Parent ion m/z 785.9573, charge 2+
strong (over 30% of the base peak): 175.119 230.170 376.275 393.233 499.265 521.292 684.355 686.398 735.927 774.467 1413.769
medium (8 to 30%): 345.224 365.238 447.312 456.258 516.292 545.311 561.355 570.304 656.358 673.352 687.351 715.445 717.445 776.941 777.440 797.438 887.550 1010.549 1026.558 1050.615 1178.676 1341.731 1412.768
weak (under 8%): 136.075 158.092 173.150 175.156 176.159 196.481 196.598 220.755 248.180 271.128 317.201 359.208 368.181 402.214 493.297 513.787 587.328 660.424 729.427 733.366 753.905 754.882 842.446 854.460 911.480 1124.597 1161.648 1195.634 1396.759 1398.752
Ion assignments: 376.275 (y_1 +K[+229.1629]) | 447.312 (y_2 +A) | 561.355 (y_3 +N) | 660.424 (y_4 +V) | 717.445 (y_5 +G) | 774.467 (y_6 +G) | 887.550 (y_7 +L) | 1050.615 (y_8 +Y) | 1178.676 (y_9 +Q) | 393.233 (b_1 +[+229.1629]-Y) | 521.292 (b_2 +Q) | 684.355 (b_3 +Y) | 797.438 (b_4 +L) | 854.460 (b_5 +G) | 911.480 (b_6 +G) | 1010.549 (b_7 +V) | 1124.597 (b_8 +N) | 1195.634 (b_9 +A) | 1161.648 (y_9-NH3) | 365.238 (a_1) | 493.297 (a_2) | 656.358 (a_3) | 776.941 (precursor-H2O++) | 777.440 (precursor-NH3++) | 136.075 (Y immonium) | 230.170 (cleaved tag)
Candidate: [+229.1629]-YQYLGGVNAK[+229.1629]
Match confidence: firm, 99%
Elemental formula: C67[13C]8H117N15[15N]2O19 | Calculated monoisotopic mass: 1569.8921 Da | Intensity explained: 51% | Backbone bonds with an ion: 9 of 9 | Protein: Enolase (eno, A0A6P1ZJP1) | Residues: 131-140 | Organism: Oceanidesulfovibrio marinus | Cleavage: one end was not made by the enzyme | Residues the ladder does not order: none

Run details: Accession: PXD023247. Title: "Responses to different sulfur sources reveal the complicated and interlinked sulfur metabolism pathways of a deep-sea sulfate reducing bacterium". Sample organism: Oceanidesulfovibrio marinus. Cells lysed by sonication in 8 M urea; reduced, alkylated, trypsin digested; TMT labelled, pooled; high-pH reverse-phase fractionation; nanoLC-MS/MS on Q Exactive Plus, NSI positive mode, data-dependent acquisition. Recorded for this sample: run type: fraction series; strain: CS1; material: cells. The protease used was trypsin. Note that the data were acquired on Q Exactive Plus with HCD fragmentation.